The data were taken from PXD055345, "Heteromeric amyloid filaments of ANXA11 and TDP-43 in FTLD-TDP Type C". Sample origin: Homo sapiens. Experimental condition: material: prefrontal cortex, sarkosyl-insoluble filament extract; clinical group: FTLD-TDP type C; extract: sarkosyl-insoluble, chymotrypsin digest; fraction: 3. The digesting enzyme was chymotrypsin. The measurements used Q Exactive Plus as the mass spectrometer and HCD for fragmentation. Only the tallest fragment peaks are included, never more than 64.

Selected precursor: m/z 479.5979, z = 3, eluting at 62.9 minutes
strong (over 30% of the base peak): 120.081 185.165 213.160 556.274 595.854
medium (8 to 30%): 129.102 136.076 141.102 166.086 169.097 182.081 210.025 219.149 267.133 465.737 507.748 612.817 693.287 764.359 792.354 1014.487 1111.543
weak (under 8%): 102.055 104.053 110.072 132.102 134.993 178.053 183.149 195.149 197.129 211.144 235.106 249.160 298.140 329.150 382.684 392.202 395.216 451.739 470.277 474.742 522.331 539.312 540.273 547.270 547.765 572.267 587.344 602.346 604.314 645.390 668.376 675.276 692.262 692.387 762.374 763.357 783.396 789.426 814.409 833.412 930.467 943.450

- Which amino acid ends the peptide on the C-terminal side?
  Y (tyrosine).

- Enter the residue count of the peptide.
  12 residues.

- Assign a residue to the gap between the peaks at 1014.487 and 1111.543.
  Gap: 97.056 | Match: proline (P) | Residue mass: 97.053

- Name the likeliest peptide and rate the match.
  IVLPAENKKDFY
How sure: almost certain, 99%

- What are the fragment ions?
  y(9)++	556.274
a(2)	185.165
imm(F)	120.081
b(2)	213.160
y(10)++	612.817
int PA	169.097
y(8)	1014.487
y(9)	1111.543
imm(Y)	136.076
int PA-CO	141.102
y(8)++	507.748
y(1)	182.081
y(2)	329.150
int LP-CO	183.149
y(6)	814.409
int LP	211.144
b(2)-H2O	195.149
y(7)	943.450
y(9)-NH3++	547.765
y(9)-H2O++	547.270
y(4)	572.267
int PAE	298.140
int PAENKK	668.376
imm(E)	102.055

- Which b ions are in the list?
  b2.

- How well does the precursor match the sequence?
  Since the calculated m/z is 479.5976, the error works out to +0.5 ppm.

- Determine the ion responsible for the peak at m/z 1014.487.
  The peak at m/z 1014.487 is y(8): the last 8 residues (AENKKDFY), charge 1+.